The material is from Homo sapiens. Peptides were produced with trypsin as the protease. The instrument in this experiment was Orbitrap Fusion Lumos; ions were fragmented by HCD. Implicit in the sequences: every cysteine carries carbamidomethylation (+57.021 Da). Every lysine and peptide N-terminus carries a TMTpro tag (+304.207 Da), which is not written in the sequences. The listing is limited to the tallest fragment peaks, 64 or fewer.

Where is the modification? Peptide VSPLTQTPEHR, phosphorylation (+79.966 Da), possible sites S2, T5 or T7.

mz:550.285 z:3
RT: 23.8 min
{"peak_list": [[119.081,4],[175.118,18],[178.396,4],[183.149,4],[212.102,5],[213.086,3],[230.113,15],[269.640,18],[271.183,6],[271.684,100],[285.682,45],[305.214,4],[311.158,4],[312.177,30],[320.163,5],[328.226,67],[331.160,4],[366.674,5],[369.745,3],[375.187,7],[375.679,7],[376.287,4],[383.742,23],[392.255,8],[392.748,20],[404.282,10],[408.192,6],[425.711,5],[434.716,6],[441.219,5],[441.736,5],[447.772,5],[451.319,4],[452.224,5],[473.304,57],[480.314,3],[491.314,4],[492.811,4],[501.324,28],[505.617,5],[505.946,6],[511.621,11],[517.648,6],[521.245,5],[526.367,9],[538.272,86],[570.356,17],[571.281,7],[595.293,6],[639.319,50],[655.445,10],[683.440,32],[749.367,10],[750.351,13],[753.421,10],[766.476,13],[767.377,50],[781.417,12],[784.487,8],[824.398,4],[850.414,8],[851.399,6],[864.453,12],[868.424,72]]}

Result: site S2, VS(ph)PLTQTPEHR. Placement on S2 fits b2 at 571.281, b4 at 781.417 and y7 at 868.424; placement on T5 does not. A fit to y5 at 639.319, y6 at 767.377 and y7 at 868.424 is obtained with S2 and not with T7.

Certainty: almost certain
Ions assigned: 175.118 (y1); 312.177 (y2); 441.219 (y3); 538.272 (y4); 269.640 (y4++); 639.319 (y5); 320.163 (y5++); 767.377 (y6); 868.424 (y7); 434.716 (y7++); 404.282 (b1); 571.281 (b2); 781.417 (b4); 521.245 (y4-NH3); 311.158 (y5-H2O++); 749.367 (y6-H2O); 750.351 (y6-NH3); 375.187 (y6-H2O++); 375.679 (y6-NH3++); 850.414 (y7-H2O); 851.399 (y7-NH3); 425.711 (y7-H2O++); 473.304 (b2-H3PO4); 570.356 (b3-H3PO4); 683.440 (b4-H3PO4); 784.487 (b5-H3PO4); 864.453 (b5-H2O); 376.287 (a1); 753.421 (a4); 212.102 (internal TQ-H2O); 230.113 (internal TQ); 331.160 (internal TQT); 305.214 (whole tag)